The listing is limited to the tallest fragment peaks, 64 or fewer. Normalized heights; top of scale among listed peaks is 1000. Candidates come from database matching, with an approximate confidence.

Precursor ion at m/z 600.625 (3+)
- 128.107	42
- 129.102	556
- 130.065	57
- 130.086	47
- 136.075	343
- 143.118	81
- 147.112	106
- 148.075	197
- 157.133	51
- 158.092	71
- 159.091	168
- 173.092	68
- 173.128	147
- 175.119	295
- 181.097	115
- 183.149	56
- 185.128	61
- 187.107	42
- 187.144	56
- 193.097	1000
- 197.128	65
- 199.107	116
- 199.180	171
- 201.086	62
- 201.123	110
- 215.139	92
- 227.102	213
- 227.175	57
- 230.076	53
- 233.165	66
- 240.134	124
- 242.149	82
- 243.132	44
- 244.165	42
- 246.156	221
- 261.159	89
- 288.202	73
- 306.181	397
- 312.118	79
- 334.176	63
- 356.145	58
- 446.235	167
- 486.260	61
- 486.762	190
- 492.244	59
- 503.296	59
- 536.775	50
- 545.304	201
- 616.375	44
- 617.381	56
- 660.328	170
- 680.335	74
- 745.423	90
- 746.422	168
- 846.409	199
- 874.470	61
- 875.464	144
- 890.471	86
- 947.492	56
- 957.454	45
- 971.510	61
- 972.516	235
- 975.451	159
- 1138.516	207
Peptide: (cam)-YLAEKYEWDVAEAR 75%
Precursor neutral mass: 1798.853 Da
Peak labels:
Imm-Y 136.075
int. LA-28 157.133
y1-17 158.092
Imm-W 159.091
int. AE-28 173.092
y1 175.119
int. LA 185.128
a1 193.097
int. AE 201.086
y2 246.156
a2 306.181
b2 334.176
y4 446.235
int. AEKY 492.244
y5 545.304
y6 660.328
y7 846.409
y8 975.451
y9 1138.516

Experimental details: The sample was taken from Homo sapiens. Conditions of this sample: strain: UM-UC-3; material: cultured cells; genotype: HDAC5 overexpression (lentiviral); health: urothelial carcinoma; medium: DMEM GlutaMAX with 10% fetal calf serum. Peptides were produced with trypsin as the protease. Recorded with HCD fragmentation (instrument: Q Exactive).